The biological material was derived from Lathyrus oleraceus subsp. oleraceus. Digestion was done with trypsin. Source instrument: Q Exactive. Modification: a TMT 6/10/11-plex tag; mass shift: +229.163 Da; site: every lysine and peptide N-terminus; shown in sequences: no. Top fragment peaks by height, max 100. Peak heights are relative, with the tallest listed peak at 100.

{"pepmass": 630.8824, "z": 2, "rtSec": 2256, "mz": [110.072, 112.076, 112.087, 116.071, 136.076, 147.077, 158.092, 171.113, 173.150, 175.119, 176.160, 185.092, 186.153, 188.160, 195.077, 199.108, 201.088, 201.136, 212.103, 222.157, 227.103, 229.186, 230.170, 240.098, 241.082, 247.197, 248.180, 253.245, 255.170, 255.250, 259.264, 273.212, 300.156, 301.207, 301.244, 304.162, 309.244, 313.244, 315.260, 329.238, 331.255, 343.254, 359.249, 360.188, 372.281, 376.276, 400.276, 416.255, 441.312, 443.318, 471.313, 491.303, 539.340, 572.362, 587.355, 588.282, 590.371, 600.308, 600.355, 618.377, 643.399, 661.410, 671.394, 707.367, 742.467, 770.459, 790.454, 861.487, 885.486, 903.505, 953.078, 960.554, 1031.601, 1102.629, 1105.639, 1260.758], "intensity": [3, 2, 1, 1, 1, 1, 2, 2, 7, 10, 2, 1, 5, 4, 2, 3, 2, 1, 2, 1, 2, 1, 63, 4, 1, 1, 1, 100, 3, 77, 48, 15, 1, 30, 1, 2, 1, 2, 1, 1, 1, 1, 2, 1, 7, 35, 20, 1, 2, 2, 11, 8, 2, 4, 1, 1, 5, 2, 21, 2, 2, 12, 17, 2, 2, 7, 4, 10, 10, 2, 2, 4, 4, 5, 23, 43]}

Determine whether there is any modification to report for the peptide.
Nope.

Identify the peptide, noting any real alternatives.
AVAEAVDK [confident]

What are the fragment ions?
ion	m/z
intact tag	230.170
a1+	273.212
int VAE	300.156
b1+	301.207
y1-NH3+	359.249
a2+	372.281
y1+	376.276
b2+	400.276
a3+	443.318
b3+	471.313
y2+	491.303
y3-H2O+	572.362
y3+	590.371
b4+	600.355
y4-H2O+	643.399
y4+	661.410
b5+	671.394
a6+	742.467
b6+	770.459
y5+	790.454
y6+	861.487
b7+	885.486
y7+	960.554
precursor+	1260.758

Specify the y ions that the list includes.
y1, y2, y3, y4, y5, y6 and y7.

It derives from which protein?
DnaJ protein erdj2a (KIW84_013843, A0A9D5BL94, Pisum sativum), residues 555 to 562.